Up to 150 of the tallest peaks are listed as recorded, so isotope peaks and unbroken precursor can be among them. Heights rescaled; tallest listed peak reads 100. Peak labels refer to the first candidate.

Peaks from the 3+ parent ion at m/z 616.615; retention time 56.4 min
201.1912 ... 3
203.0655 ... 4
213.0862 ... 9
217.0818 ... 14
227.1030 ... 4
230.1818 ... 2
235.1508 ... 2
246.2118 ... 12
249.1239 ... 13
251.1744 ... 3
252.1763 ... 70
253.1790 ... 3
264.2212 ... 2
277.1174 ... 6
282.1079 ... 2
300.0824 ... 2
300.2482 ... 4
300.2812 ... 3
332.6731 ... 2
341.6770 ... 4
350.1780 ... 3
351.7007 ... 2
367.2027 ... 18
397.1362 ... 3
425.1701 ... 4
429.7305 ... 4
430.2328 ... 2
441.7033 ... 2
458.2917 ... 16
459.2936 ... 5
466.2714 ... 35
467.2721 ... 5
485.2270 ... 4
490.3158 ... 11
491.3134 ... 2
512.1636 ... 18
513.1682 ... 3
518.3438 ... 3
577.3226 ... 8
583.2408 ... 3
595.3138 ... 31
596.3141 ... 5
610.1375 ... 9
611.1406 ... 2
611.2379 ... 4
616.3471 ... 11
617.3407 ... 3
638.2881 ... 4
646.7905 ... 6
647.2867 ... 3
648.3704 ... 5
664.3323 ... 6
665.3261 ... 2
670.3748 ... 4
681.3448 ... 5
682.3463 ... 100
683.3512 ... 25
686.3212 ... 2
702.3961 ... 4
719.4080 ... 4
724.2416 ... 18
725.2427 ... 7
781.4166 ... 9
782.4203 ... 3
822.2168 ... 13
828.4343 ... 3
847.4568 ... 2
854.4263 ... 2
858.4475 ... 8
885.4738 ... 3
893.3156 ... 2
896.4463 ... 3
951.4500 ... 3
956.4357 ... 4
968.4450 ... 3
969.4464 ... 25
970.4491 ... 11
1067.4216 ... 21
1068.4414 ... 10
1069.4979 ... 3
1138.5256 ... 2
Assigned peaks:
mz,ion
213.09,int PD
217.08,int SE
235.15,y2-NH3
246.21,b2
252.18,y2
253.18,y2 13C
332.67,y6-H2O(2+)
341.68,y6(2+)
350.18,y3-NH3
367.20,y3
425.17,int PDPD
458.29,b4
459.29,b4 13C
466.27,y4
467.27,y4 13C
485.23,b9-H3PO4(2+)
595.31,y5
596.31,y5 13C
610.14,int PDS(ph)DD
611.14,int PDS(ph)DD 13C
646.79,y12-H3PO4(2+)
647.29,y12-H3PO4(2+) 13C
664.33,y6-H2O
665.33,y6-NH3
670.37,b6
682.35,y6
683.35,y6 13C
781.42,y7
782.42,y7 13C
854.43,b8-H3PO4
896.45,y8
969.45,b9-H3PO4
970.45,b9-H3PO4 13C
1067.42,b9
Putative IDs:
1) K(+4)IPDPDS(ph)DDVSEVDAR(+6) [0.99]
PTMs: a SILAC label on K1, phosphorylation on S7 and a heavy SILAC label on R16
Elemental formula: C66[13C]6H113[2H]4N20O34P
Calculated mass: 1846.8231 Da
Backbone bonds with an ion: 10 of 15
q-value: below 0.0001
Protein match: SWI/SNF-related matrix-associated actin-dependent regulator of chromatin subfamily A member 4 (SMARCA4, P51532)
Neutral mass: 1846.823 Da
Order not fixed by the main ion series: K1-I2, P3-D4, P5-D6, S7-D8, A15-R16

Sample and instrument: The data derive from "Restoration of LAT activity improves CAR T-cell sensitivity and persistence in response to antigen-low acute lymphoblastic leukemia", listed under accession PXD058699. The specimen is from Homo sapiens. Conditions of this sample: strain: Jurkat (CD22BBz CAR clone) co-incubated with NALM6; material: cells; time: 15 min co-incubation; extract: phosphopeptides (TiO2 and Fe-NTA enrichment); fraction: high pH fraction 5. The peptides result from digestion with trypsin. Instrument: Q Exactive HF-X, HCD.